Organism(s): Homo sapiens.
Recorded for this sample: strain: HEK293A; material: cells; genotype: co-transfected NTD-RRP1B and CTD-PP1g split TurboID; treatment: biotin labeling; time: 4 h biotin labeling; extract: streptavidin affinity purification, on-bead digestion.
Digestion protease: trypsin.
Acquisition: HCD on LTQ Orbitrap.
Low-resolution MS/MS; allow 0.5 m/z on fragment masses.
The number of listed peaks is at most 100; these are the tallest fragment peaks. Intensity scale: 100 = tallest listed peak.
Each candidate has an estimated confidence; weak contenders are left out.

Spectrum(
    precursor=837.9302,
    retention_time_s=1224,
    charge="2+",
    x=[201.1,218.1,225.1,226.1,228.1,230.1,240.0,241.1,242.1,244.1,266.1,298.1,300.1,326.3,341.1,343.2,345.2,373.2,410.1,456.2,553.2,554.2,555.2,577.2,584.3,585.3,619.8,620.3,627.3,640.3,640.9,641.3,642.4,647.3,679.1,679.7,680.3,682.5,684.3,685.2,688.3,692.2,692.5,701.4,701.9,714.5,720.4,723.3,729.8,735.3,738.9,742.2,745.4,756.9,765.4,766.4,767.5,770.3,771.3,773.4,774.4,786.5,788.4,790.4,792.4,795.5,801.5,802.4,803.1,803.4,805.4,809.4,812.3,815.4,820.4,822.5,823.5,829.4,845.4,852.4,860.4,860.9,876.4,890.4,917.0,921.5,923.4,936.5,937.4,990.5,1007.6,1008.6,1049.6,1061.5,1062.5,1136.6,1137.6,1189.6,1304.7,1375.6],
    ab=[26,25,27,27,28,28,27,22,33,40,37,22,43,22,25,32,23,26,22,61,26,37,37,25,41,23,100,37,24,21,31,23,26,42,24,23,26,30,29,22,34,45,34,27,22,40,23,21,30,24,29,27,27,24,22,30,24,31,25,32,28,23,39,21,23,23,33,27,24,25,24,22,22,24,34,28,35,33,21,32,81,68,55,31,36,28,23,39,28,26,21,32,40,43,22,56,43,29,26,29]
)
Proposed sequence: SVLADQGKSFATASHR (confidence 0.90)
Mods: none
Precursor mass error: -1.6 ppm
Bonds covered: 6 of 15
From protein: Bcl-2-associated transcription factor 1 (BCLAF1, Q9NYF8)
Protein positions: 414-429
Protein's organism: Homo sapiens
Neutral mass: 1673.846 Da
Peak identities: y6 = 642.4, y8 = 876.4, y10 = 1061.5, y11 = 1189.6, y12 = 1304.7, y13 = 1375.6, y13^2 = 688.3, b3 = 300.1, y10 M+1 = 1062.5